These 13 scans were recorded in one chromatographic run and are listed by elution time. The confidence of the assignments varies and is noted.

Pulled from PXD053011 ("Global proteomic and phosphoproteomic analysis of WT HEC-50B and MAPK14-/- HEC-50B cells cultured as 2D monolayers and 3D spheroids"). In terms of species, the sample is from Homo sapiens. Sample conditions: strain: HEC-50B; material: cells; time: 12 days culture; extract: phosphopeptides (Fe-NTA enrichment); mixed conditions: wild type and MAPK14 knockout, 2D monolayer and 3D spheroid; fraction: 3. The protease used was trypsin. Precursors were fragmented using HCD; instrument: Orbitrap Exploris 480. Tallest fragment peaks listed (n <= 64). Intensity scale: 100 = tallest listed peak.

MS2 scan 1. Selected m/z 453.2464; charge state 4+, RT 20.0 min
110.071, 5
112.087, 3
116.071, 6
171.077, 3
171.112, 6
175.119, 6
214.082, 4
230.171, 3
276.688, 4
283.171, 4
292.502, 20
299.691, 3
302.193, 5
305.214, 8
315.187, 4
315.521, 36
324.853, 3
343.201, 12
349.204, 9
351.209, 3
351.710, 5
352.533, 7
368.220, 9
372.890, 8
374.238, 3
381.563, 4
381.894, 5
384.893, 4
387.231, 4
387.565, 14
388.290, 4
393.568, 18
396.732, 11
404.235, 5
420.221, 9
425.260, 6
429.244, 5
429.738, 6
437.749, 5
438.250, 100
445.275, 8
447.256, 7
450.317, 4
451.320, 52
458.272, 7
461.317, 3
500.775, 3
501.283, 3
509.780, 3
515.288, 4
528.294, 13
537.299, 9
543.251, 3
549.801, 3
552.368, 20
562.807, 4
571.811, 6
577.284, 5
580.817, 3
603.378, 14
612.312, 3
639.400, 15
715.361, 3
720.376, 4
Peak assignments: 110.071 imm(H), 112.087 imm(R-NH3), 276.688 y2²⁺, 299.691 b2²⁺, 305.214 whole tag, 368.220 b3²⁺, 396.732 b4²⁺, 438.250 b5-H3PO4²⁺, 451.320 y1, 461.317 b1, 537.299 b7-H3PO4²⁺, 552.368 y2, 577.284 b7-H2O²⁺, 580.817 b8-H3PO4²⁺, 639.400 y3
Possible sequences: {"(+304.21)-RHHGT(+79.97)PTSTK(+304.21)": "95%"}
Chemical formula: C62[13C]14H127N20[15N]4O24P; Precursor mass error: +1.2 ppm; Bond coverage: 7 of 9; Observed mass: 1808.956 Da; Stretches of unproven order: T5-T7

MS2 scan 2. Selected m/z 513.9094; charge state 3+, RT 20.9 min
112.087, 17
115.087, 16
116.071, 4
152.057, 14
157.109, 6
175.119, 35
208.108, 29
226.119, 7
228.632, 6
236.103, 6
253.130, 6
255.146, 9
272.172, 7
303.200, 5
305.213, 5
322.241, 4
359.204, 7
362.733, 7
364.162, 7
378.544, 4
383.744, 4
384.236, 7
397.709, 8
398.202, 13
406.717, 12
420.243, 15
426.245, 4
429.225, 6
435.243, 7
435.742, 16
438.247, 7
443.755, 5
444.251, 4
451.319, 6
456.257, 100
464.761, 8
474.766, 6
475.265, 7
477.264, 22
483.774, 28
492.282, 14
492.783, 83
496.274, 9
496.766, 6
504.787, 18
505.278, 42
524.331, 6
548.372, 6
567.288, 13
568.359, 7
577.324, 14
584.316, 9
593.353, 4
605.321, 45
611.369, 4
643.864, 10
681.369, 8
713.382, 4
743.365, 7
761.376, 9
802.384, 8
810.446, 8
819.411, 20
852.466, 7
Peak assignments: 112.087 imm(R-NH3), 157.109 y1-H2O, 175.119 y1, 228.632 y4²⁺, 255.146 y2-NH3, 272.172 y2, 305.213 whole tag, 359.204 y3, 420.243 b1, 438.247 y4-H2O, 456.257 y4, 477.264 b2, 567.288 y5-NH3, 577.324 a3, 584.316 y5, 605.321 b3, 681.369 y6, 761.376 b5-H3PO4
Possible sequences: {"(+304.21)-DGQSS(+79.97)PQPSPR": "90%", "(+304.21)-DGQS(+79.97)SPQPSPR": "10%"}
Same sequence; the site is what is uncertain.
Chemical formula: C54[13C]7H100N17[15N]2O25P; Precursor mass error: +0.8 ppm; Bond coverage: 9 of 10; Observed mass: 1538.706 Da; Stretches of unproven order: S4-S5

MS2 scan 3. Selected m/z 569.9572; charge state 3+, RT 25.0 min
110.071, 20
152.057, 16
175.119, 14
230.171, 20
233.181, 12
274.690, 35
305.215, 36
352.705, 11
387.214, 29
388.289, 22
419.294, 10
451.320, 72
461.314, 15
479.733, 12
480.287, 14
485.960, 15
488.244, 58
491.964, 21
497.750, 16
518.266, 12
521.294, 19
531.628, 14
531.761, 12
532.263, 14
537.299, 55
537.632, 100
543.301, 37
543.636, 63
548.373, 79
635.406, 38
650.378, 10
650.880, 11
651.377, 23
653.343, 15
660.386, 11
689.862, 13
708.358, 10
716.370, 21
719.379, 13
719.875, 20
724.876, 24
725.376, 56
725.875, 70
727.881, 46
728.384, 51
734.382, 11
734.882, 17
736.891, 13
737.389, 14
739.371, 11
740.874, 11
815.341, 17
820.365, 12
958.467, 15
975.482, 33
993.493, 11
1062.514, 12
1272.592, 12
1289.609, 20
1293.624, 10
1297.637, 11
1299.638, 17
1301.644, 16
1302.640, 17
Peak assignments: 274.690 y2²⁺, 305.215 whole tag, 352.705 b3²⁺, 387.214 b4-H3PO4²⁺, 451.320 y1, 461.314 b1, 488.244 b6-H3PO4²⁺, 531.761 b7-H3PO4²⁺, 532.263 b7-H3PO4²⁺ M+1, 537.299 parent-H3PO4³⁺, 537.632 parent-H3PO4³⁺ M+1, 548.373 y2, 635.406 y3, 975.482 b6-H3PO4, 1062.514 b7-H3PO4
Possible sequences: {"(+304.21)-RENS(+79.97)SDSPK(+304.21)": "95%"}
Chemical formula: C55[13C]14H117N16[15N]4O27P; Precursor mass error: +0.7 ppm; Bond coverage: 5 of 8; Observed mass: 1706.850 Da; Stretches of unproven order: E2-N3, S4-D6

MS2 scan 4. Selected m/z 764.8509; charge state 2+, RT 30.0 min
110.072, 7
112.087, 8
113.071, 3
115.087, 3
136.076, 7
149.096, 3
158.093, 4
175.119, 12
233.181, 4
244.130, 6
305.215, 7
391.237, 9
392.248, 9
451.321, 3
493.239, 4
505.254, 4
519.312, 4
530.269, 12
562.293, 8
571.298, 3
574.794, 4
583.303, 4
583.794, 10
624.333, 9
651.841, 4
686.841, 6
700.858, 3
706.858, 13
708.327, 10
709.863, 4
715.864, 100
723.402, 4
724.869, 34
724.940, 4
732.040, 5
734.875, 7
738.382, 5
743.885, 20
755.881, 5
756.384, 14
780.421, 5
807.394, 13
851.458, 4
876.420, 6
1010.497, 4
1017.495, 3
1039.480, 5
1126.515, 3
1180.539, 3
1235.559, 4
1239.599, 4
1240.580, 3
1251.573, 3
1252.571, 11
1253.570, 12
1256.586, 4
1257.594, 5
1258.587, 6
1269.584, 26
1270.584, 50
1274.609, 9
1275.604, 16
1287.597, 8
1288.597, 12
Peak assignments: 112.087 imm(R-NH3), 136.076 imm(Y), 158.093 y1-NH3, 175.119 y1, 305.215 whole tag, 392.248 b1, 493.239 y5, 624.333 b3-H3PO4, 708.327 y8, 715.864 parent-H3PO4²⁺, 723.402 b4-H3PO4, 780.421 b5-H3PO4, 807.394 y9, 851.458 b6-H3PO4, 876.420 y10-H3PO4, 1039.480 y11-H3PO4, 1180.539 b9
Possible sequences: {"(+304.21)-SYS(+79.97)VGASGSSSR": "99%"}
Chemical formula: C53[13C]7H99N16[15N]2O26P; Precursor mass error: -1.2 ppm; Bond coverage: 6 of 11; Observed mass: 1527.687 Da; Stretches of unproven order: Y2-S3, G5-S7, G8-S9

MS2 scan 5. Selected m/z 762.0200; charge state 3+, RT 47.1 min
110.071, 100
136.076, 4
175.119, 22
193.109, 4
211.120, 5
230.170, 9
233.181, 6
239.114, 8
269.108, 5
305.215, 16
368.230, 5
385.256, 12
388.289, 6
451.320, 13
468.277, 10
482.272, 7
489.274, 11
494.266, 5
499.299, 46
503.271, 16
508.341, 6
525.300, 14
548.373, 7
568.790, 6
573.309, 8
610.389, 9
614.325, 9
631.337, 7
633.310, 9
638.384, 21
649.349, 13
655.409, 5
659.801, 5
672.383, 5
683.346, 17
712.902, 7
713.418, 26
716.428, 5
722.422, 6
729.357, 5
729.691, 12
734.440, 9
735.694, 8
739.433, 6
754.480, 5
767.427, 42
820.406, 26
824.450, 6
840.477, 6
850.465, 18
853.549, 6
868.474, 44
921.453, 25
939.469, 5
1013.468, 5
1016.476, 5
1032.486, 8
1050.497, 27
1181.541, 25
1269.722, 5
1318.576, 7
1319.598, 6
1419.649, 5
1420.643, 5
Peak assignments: 110.071 imm(H), 136.076 imm(Y), 175.119 y1, 211.120 int. TH-CO, 239.114 int. TH, 269.108 int. HM, 305.215 whole tag, 368.230 y3-NH3, 385.256 y3, 468.277 b1, 482.272 y4-NH3, 494.266 b6-H2O²⁺, 499.299 y4, 503.271 b6²⁺, 525.300 b2, 568.790 b7²⁺, 610.389 a3, 614.325 y5, 633.310 b8²⁺, 638.384 b3, 659.801 y11-H3PO4²⁺, 683.346 y6-H3PO4, 729.357 parent-H3PO4³⁺, 739.433 a4, 767.427 b4, 820.406 y7-H3PO4, 840.477 a5, 850.465 b5-H2O, 868.474 b5, 921.453 y8-H3PO4, 1050.497 y9-H3PO4, 1181.541 y10-H3PO4, 1419.649 y12-H3PO4, 1420.643 y12-H3PO4 M+1
Possible sequences: {"(+304.21)-YGLETHMETHS(+79.97)DNPLR": "99%"}
Chemical formula: C88[13C]7H148N25[15N]2O34PS; Precursor mass error: +2.9 ppm; Bond coverage: 12 of 15; Observed mass: 2283.038 Da; Stretches of unproven order: T9-S11, P14-L15

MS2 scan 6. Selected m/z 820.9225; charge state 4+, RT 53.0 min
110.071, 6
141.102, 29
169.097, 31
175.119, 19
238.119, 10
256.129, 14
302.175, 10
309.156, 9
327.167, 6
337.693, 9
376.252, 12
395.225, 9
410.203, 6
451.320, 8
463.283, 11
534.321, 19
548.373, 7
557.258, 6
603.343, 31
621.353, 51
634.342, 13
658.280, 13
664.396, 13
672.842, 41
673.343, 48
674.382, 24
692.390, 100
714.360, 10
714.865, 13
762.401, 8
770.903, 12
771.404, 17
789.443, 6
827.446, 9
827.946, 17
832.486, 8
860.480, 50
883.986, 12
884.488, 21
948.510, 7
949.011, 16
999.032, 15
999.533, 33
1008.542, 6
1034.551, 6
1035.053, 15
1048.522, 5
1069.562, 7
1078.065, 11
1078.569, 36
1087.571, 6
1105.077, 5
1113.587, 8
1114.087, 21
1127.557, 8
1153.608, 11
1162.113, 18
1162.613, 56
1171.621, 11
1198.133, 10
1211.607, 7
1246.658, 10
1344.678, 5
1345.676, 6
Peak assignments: 110.071 imm(H), 141.102 int. AP-CO, 169.097 int. AP, 175.119 y1, 238.119 int. SAP-H2O, 256.129 int. SAP, 327.167 int. ASAP, 376.252 b1, 463.283 b2, 534.321 b3, 557.258 int. PASATE, 603.343 b4-H2O, 621.353 b4, 634.342 y5, 664.396 a5, 672.842 y11²⁺, 673.343 y11²⁺ M+1, 674.382 b5-H2O, 692.390 b5, 714.360 y12-H3PO4²⁺, 714.865 y12-H3PO4²⁺ M+1, 762.401 y6, 770.903 y13-H3PO4²⁺, 771.404 y13-H3PO4²⁺ M+1, 789.443 b6, 827.446 y14-H3PO4²⁺, 827.946 y14-H3PO4²⁺ M+1, 832.486 a7, 860.480 b7, 883.986 y15-H3PO4²⁺, 884.488 y15-H3PO4²⁺ M+1, 948.510 y16-H3PO4²⁺, 999.032 y17-H3PO4²⁺, 999.533 y17-H3PO4²⁺ M+1, 1034.551 y18-H3PO4²⁺, 1078.065 y19-H3PO4²⁺, 1113.587 y20-H3PO4²⁺, 1162.113 y21-H3PO4²⁺, 1344.678 y11, 1345.676 y11 M+1
Possible sequences: {"(+304.21)-ASASAPAPASATEILLT(+79.97)PAREEQPPQHR": "99%"}
Chemical formula: C132[13C]7H228N39[15N]2O48P; Precursor mass error: +1.1 ppm; Bond coverage: 11 of 27; Observed mass: 3279.661 Da; Stretches of unproven order: P8-T17, P18-E22, P24-H27

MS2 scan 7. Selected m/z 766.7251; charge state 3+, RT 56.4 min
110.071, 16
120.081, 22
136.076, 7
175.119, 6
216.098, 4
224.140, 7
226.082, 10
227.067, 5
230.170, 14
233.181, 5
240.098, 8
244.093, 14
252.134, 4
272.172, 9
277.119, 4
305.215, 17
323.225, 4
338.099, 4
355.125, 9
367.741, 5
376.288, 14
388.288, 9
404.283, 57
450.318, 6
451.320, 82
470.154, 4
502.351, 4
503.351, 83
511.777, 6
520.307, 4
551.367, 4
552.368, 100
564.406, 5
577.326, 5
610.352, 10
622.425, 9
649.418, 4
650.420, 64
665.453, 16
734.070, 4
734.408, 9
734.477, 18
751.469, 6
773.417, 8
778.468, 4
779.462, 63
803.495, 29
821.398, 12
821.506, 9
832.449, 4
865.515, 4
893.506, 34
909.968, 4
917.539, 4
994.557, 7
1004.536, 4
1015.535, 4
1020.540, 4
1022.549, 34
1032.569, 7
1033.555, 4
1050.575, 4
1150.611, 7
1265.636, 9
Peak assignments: 120.081 imm(F), 216.098 int. EN-CO, 226.082 int. EN-H2O, 244.093 int. EN, 277.119 int. FE, 305.215 whole tag, 367.741 y4-H3PO4²⁺, 376.288 a1, 404.283 b1, 451.320 y1, 503.351 b2, 552.368 y2, 622.425 a3, 650.420 b3, 665.453 y3, 734.070 parent-H3PO4³⁺, 734.408 parent-H3PO4³⁺ M+1, 734.477 y4-H3PO4, 751.469 a4, 779.462 b4, 821.506 y5-H3PO4, 832.449 y4, 865.515 a5, 893.506 b5, 994.557 a6, 1004.536 b6-H2O, 1022.549 b6, 1050.575 y7-H3PO4, 1150.611 b7, 1265.636 b8
Possible sequences: {"(+304.21)-VVFENEQDNSS(+79.97)LTK(+304.21)": "98%"}
Chemical formula: C84[13C]14H159N20[15N]4O36P; Precursor mass error: +4.2 ppm; Bond coverage: 12 of 13; Observed mass: 2297.153 Da; Stretches of unproven order: N9-S10

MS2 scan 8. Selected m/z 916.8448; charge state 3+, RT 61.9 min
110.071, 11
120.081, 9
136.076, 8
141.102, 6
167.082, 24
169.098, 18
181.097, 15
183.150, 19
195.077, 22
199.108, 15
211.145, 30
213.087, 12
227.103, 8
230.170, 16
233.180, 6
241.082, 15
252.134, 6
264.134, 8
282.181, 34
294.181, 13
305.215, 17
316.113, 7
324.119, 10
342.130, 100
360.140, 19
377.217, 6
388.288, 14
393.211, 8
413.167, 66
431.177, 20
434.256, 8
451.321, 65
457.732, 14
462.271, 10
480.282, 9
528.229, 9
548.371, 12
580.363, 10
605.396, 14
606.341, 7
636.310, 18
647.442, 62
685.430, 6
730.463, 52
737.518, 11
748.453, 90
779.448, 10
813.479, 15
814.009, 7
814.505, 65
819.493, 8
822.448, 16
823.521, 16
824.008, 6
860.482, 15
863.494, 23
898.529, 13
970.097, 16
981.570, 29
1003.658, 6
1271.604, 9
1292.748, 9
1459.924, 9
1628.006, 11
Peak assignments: 141.102 int. AP-CO, 169.098 int. AP, 181.097 int. PT-H2O, 183.150 int. PL-CO, 199.108 int. PT, 211.145 int. PL, 241.082 b2-H2O, 282.181 int. APL, 305.215 whole tag, 342.130 b3-H2O, 360.140 b3, 413.167 b4-H2O, 431.177 b4, 451.321 y1, 480.282 int. PLAPT, 528.229 b5, 647.442 y3, 730.463 y8-H3PO4²⁺, 779.448 y8²⁺, 814.505 y10-H3PO4²⁺, 863.494 y10²⁺, 898.529 int. PAPAEK(+304.21), 970.097 y13-H3PO4²⁺, 1459.924 y8-H3PO4, 1628.006 y10-H3PO4
Possible sequences: {"(+42.01)-SETAPLAPTIPAPAEK(+304.21)T(+79.97)PVK(+304.21)": "90%"}
Chemical formula: C109[13C]14H205N24[15N]4O39P; Precursor mass error: +4.3 ppm; Bond coverage: 7 of 19; Observed mass: 2747.513 Da; Stretches of unproven order: S1-T3, L6-I10, P11-A12, P13-T17, P18-V19

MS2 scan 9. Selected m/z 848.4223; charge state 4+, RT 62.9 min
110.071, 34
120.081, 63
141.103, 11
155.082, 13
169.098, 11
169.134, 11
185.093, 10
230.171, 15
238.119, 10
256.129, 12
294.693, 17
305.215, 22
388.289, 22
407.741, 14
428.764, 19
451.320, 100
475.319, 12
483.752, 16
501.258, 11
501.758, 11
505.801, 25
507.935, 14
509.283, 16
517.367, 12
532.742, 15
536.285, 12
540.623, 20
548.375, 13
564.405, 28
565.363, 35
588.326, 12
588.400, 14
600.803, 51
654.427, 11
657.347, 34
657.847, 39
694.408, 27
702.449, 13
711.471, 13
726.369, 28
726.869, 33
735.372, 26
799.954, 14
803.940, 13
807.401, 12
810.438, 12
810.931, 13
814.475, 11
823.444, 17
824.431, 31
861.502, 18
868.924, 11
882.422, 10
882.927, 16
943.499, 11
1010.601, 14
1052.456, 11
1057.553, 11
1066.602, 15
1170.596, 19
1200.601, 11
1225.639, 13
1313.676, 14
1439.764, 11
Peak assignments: 110.071 imm(H), 120.081 imm(F), 141.103 int. PA-CO, 169.098 int. PA, 185.093 int. SP, 238.119 int. SPA-H2O, 256.129 int. SPA, 305.215 whole tag, 451.320 y1, 517.367 b2, 536.285 b6²⁺, 565.363 y2, 600.803 b7²⁺, 654.427 b3, 657.347 b8²⁺, 657.847 b8²⁺ M+1, 694.408 y3, 735.372 b10-H3PO4²⁺, 823.444 y4, 882.422 b12²⁺, 882.927 b12²⁺ M+1, 943.499 b5, 1057.553 y6, 1200.601 b7, 1225.639 y8, 1313.676 b8
Possible sequences: {"(+304.21)-IVHEC(+57.02)QELSS(+79.97)PVITTSPASFEENK(+304.21)": "85%", "(+304.21)-IVHEC(+57.02)QELS(+79.97)SPVITTSPASFEENK(+304.21)": "15%"}
Same sequence; the site is what is uncertain.
Chemical formula: C132[13C]14H235N32[15N]4O51PS; Precursor mass error: -3.3 ppm; Bond coverage: 13 of 23; Observed mass: 3389.660 Da; Stretches of unproven order: I1-V2, E4-C5, S9-V12, I13-S16, P17-A18, S19-F20

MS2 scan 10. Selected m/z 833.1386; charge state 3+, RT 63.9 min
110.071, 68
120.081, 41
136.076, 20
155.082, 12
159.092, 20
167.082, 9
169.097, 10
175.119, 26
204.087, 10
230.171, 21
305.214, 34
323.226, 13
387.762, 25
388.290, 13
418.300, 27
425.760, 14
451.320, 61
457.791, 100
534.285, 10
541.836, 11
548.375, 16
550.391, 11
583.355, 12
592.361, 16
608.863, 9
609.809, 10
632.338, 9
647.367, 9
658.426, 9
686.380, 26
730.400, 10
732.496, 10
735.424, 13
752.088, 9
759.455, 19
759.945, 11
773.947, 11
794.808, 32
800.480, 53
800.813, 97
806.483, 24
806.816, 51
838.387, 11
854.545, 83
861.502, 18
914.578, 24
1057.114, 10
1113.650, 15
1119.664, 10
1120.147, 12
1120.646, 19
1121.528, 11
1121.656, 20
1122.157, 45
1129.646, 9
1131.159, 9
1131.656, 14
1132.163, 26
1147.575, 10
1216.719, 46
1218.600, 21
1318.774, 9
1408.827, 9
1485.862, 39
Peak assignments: 110.071 imm(H), 175.119 y1, 305.214 whole tag, 387.762 b4²⁺, 418.300 b1, 457.791 b6-H3PO4²⁺, 541.836 b8-H3PO4²⁺, 592.361 b9-H3PO4²⁺, 608.863 y12²⁺, 632.338 b9-H2O²⁺, 658.426 y6, 800.480 parent-H3PO4³⁺, 800.813 parent-H3PO4³⁺ M+1, 854.545 y8, 914.578 b6-H3PO4, 1119.664 y11, 1216.719 y12, 1408.827 b12-H3PO4, 1485.862 y15
Possible sequences: {"(+304.21)-LLSRAS(+79.97)PATPAGHPVSGLLLR": "99%"}
Chemical formula: C102[13C]7H187N30[15N]2O32P; Precursor mass error: +1.5 ppm; Bond coverage: 8 of 20; Observed mass: 2496.394 Da; Stretches of unproven order: L2-R4, A5-S6, P7-T9, A11-H13, P14-V15, S16-L20

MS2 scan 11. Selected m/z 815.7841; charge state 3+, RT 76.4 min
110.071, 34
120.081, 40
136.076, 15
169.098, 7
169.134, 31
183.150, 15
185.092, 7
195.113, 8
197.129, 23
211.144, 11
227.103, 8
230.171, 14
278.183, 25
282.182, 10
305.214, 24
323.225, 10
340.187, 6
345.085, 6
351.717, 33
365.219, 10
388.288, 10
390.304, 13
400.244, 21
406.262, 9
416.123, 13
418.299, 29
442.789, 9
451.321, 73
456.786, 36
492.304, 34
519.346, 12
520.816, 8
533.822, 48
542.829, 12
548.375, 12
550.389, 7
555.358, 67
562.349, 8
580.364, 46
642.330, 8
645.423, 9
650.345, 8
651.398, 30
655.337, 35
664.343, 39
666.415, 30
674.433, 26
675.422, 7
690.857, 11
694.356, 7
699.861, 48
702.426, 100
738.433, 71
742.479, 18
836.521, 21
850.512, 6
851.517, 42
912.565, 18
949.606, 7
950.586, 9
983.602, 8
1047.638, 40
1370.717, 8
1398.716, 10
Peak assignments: 110.071 imm(H), 120.081 imm(F), 136.076 imm(Y), 169.098 int. AP, 169.134 int. PV-CO, 183.150 int. PL-CO, 197.129 int. PV, 211.144 int. PL, 278.183 b2²⁺, 282.182 int. PLA, 305.214 whole tag, 345.085 int. TY(+79.97), 351.717 b3²⁺, 390.304 a1, 400.244 b4²⁺, 416.123 int. ATY(+79.97), 418.299 b1, 451.321 y1, 456.786 b5²⁺, 492.304 b6²⁺, 533.822 b7-H2O²⁺, 542.829 b7²⁺, 555.358 b2, 562.349 y2-H2O, 580.364 y2, 651.398 y3, 655.337 b8-H2O²⁺, 664.343 b8²⁺, 674.433 a3, 690.857 b9-H2O²⁺, 699.861 b9²⁺, 702.426 b3, 738.433 y4, 851.517 y5, 912.565 b5, 950.586 y6, 983.602 b6, 1047.638 y7, 1370.717 a9, 1398.716 b9
Possible sequences: {"(+304.21)-IHFPLATY(+79.97)APVISAEK(+304.21)": "75%", "(+304.21)-IHFPLAT(+79.97)YAPVISAEK(+304.21)": "25%"}
Same sequence; the site is what is uncertain.
Observed mass: 2444.330 Da

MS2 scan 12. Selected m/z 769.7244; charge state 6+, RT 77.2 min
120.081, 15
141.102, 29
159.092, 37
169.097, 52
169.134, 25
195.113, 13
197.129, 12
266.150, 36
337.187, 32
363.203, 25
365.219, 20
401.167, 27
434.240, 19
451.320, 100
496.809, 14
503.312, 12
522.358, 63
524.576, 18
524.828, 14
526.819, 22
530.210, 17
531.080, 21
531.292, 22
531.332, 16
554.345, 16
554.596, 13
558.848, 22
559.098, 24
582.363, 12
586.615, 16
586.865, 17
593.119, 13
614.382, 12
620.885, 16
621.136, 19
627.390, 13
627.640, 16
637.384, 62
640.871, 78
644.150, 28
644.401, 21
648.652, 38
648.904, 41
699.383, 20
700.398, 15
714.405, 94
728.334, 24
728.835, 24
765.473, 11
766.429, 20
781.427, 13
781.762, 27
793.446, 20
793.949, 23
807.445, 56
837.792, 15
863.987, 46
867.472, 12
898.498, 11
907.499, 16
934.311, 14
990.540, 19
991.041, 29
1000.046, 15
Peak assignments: 120.081 imm(F), 159.092 imm(W), 266.150 int. PPA, 337.187 int. PAPA, 363.203 int. PPPA, 365.219 int. PAPV, 401.167 int. PSTD, 434.240 int. PPAPA, 451.320 y1, 522.358 y2, 526.819 b4²⁺, 530.210 int. PSTDE, 531.292 int. PPPAPA, 637.384 y3, 640.871 b6²⁺, 714.405 b7²⁺, 728.334 y10²⁺, 728.835 y10²⁺ M+1, 766.429 y4, 807.445 b8²⁺, 863.987 b9²⁺, 898.498 b10-H2O²⁺, 907.499 b10²⁺
Possible sequences: {"(+304.21)-K(+304.21)AEDLDFWLSTT(+79.97)PPPAPAPAPAPVPSTDEC(+57.02)EDAK(+304.21)": "40%", "(+304.21)-K(+304.21)AEDLDFWLS(+79.97)TTPPPAPAPAPAPVPSTDEC(+57.02)EDAK(+304.21)": "35%", "(+304.21)-K(+304.21)AEDLDFWLST(+79.97)TPPPAPAPAPAPVPSTDEC(+57.02)EDAK(+304.21)": "10%"}
Same sequence; the site is what is uncertain.
Observed mass: 4612.303 Da

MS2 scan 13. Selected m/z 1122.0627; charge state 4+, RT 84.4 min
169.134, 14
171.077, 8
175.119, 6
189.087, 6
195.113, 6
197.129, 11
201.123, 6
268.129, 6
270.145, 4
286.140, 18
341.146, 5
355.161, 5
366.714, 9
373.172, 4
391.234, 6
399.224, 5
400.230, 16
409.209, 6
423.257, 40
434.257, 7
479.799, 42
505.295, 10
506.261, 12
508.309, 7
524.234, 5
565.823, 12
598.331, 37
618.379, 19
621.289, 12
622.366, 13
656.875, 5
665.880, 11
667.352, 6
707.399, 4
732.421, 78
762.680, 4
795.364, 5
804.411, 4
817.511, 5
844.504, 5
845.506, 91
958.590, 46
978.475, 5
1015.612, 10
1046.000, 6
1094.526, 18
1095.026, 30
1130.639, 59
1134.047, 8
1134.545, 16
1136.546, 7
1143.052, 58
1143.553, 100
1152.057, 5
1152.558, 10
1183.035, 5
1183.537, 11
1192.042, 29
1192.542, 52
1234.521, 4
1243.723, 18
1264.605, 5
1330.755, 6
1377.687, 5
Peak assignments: 169.134 int. PV-CO, 171.077 int. ST-H2O, 175.119 y1, 189.087 int. ST, 195.113 int. PP, 197.129 int. PV, 201.123 int. IS, 286.140 int. IGD, 373.172 int. GDIS, 391.234 int. PVPP, 399.224 int. IIGD, 400.230 y3, 409.209 int. PPVD, 434.257 b1, 505.295 b2, 506.261 int. PPPVD, 524.234 int. PPVDD, 598.331 y5, 618.379 b3, 621.289 int. PPPVDD, 667.352 y6-H3PO4, 732.421 b4, 762.680 y20³⁺, 804.411 y7-H3PO4, 817.511 a5, 845.506 b5, 958.590 b6, 978.475 y9-H3PO4, 1015.612 b7, 1046.000 y19-H3PO4²⁺, 1094.526 y20-H3PO4²⁺, 1095.026 y20-H3PO4²⁺ M+1, 1130.639 b8, 1136.546 y11-H3PO4, 1143.052 y21-H3PO4²⁺, 1143.553 y21-H3PO4²⁺ M+1, 1183.035 y21-H2O²⁺, 1183.537 y21-NH3²⁺, 1192.042 y21²⁺, 1192.542 y21²⁺ M+1, 1234.521 y11, 1243.723 b9, 1264.605 y12-H3PO4, 1330.755 b10, 1377.687 y13-H3PO4
Possible sequences: {"(+304.21)-EALNIIGDISTSTVSTPVPPPVDDTWLQSASSHS(+79.97)PTPQR": "98%"}
Chemical formula: C186[13C]7H308N49[15N]2O69P; Precursor mass error: +3.2 ppm; Bond coverage: 16 of 38; Observed mass: 4484.222 Da; Stretches of unproven order: T11-V18, P20-Q28, S29-S34, P35-T36, P37-Q38